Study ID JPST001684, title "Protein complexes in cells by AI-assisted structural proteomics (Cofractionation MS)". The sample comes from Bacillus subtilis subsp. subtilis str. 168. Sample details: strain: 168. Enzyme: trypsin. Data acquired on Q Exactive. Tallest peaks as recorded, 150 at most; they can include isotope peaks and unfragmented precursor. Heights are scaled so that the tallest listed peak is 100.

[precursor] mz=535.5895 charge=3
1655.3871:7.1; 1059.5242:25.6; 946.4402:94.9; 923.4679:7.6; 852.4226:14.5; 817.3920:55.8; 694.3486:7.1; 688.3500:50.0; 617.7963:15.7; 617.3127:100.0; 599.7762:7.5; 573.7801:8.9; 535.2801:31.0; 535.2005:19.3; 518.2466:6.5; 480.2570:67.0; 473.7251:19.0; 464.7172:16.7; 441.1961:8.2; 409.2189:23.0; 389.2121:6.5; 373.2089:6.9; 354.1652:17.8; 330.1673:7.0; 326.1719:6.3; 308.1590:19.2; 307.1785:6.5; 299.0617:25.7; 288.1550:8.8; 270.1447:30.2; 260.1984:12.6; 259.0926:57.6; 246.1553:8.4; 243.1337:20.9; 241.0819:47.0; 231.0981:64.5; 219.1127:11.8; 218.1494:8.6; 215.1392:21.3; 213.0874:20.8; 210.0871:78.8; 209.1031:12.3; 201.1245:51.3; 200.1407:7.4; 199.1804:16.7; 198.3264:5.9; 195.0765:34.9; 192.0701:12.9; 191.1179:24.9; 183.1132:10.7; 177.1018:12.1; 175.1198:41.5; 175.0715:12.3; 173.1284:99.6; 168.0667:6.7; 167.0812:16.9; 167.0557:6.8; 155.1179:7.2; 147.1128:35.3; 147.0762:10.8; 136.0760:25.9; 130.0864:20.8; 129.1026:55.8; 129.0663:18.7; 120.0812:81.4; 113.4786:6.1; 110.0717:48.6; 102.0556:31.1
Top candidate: EELSSIEEAHAYAR
Estimated probability: 0.99
Modifications: none; Chemical formula: C68H105N19O26; Calculated monoisotopic mass: 1603.7478 Da; Precursor error: -0.7 ppm; Matched intensity: 61%; Protein: Nucleoid occlusion protein (noc, P37524); Species: Bacillus subtilis
Matched peaks: 102.0556 a1, 110.0717 immonium H, 136.0760 immonium Y, 147.0762 SS-CO internal, 173.1284 LS-CO internal, 175.0715 SS internal, 175.1198 y1, 183.1132 LS-H2O internal, 201.1245 LS internal, 209.1031 AH internal, 215.1392 EL-CO internal, 231.0981 a2, 241.0819 b2-H2O, 243.1337 EL internal, 246.1553 y2, 259.0926 b2, 270.1447 LSS-H2O internal, 288.1550 LSS internal, 330.1673 ELS internal, 354.1652 b3-H2O, 409.2189 y3, 441.1961 b4-H2O, 464.7172 y8-H2O++, 473.7251 y8++, 480.2570 y4, 573.7801 y10++, 617.3127 y5, 688.3500 y6, 817.3920 y7, 946.4402 y8, 1059.5242 y9